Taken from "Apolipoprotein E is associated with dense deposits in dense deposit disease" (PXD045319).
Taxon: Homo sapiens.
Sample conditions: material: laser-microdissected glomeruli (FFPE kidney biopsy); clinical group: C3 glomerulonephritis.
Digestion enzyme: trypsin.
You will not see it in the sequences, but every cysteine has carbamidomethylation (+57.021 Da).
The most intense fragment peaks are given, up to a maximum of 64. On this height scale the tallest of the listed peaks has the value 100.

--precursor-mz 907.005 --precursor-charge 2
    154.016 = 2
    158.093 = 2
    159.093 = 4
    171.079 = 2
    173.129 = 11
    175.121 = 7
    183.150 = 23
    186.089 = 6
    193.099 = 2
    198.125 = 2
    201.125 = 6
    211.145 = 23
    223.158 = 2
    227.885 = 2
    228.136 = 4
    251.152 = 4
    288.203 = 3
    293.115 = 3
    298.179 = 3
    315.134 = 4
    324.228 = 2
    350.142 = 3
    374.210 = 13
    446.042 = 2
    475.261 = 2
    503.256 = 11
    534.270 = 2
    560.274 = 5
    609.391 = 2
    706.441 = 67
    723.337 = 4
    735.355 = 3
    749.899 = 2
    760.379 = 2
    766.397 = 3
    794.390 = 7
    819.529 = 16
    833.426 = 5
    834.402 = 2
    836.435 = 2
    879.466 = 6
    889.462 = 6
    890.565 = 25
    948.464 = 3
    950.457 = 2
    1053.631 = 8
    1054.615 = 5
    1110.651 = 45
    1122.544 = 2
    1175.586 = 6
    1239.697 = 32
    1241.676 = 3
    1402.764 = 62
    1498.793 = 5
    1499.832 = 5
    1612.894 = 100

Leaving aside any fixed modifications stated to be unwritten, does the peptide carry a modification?
No, none to report.

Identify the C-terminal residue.
The residue is arginine (R).

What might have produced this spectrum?
  TVPIYEGYALPHAILR | confident, 99%

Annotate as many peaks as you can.
y1-NH3 = 158.093, a2 = 173.129, y1 = 175.121, int(PI-CO) = 183.150, b2 = 201.125, int(PI) = 211.145, y2 = 288.203, int(YE) = 293.115, b3 = 298.179, int(PIY) = 374.210, int(PIYE) = 503.256, int(PIYEG) = 560.274, y5 = 609.391, y6 = 706.441, int(PIYEGY) = 723.337, y7 = 819.529, y8 = 890.565, y9 = 1053.631, y10 = 1110.651, y11 = 1239.697, y12 = 1402.764, y14 = 1612.894

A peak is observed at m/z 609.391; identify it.
At m/z 609.391: y5, corresponding to the last 5 residues (HAILR), charge 1+.

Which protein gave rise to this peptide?
Actin, cytoplasmic 2 (ACTG1, P63261), residues 162 to 177; it is shared, with other genes numbering 1.